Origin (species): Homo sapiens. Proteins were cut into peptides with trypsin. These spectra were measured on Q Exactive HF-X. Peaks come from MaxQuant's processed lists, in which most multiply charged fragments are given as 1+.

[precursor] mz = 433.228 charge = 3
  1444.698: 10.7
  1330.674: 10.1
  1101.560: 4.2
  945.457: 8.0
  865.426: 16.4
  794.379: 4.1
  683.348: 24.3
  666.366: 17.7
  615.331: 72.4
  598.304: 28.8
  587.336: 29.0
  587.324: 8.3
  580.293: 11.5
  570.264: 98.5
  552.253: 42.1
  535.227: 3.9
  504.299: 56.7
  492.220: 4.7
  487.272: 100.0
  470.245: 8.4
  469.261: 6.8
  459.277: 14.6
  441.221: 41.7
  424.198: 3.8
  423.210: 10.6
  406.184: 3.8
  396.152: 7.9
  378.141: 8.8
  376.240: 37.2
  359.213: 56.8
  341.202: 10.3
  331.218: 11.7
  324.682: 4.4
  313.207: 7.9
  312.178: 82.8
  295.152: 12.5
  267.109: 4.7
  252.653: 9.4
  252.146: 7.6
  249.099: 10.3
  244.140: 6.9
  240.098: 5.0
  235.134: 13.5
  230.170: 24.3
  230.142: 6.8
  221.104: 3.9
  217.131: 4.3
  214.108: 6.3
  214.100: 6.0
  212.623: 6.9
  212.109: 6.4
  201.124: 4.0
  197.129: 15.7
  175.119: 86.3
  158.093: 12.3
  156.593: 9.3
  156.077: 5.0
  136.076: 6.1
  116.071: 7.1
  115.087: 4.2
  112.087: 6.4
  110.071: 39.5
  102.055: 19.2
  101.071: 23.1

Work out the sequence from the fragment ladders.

Given a precursor m/z of 433.228 and a charge of 3+, the neutral mass equals 1296.662 Da.

In the y series, reading runs from the C-terminus and begins at water plus a proton (19.018):
y1 175.119: +156.101 = R
y2 312.178: +137.059 = H
y3 441.221: +129.043 = E
y4 570.264: +129.043 = E
y5 683.348: +113.084 = L/I
From the final y ion to the whole peptide (MH+): 614.32 = a stretch of undetermined residues

Reading from the N-terminal end, the b series starts at a proton (1.007):
b1 359.213: +358.206 = E with the terminal +229.16
b2 487.272: +128.059 = Q
b3 615.331: +128.059 = Q

The spectrum is assigned to [TMT6plex]-EQQIEEHR, calculated mass 1296.663 Da. The ladders do not distinguish L from I.

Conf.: confident, 99%
Labelled peaks:
175.119	y1 +R
312.178	y2 +H
156.593	y2++
441.221	y3 +E
570.264	y4 +E
683.348	y5 +I
359.213	b1 +[TMT6plex]-E
487.272	b2 +Q
615.331	b3 +Q
158.093	y1-NH3
295.152	y2-NH3
423.210	y3-H2O
424.198	y3-NH3
212.109	y3-H2O++
552.253	y4-H2O
794.379	y6-NH3
469.261	b2-H2O
470.245	b2-NH3
598.304	b3-NH3
331.218	a1
459.277	a2
587.336	a3
249.099	EH-H2O internal
267.109	EH internal
378.141	EEH-H2O internal
396.152	EEH internal
101.071	immonium Q
102.055	immonium E
110.071	immonium H
112.087	immonium R-NH3
230.170	whole tag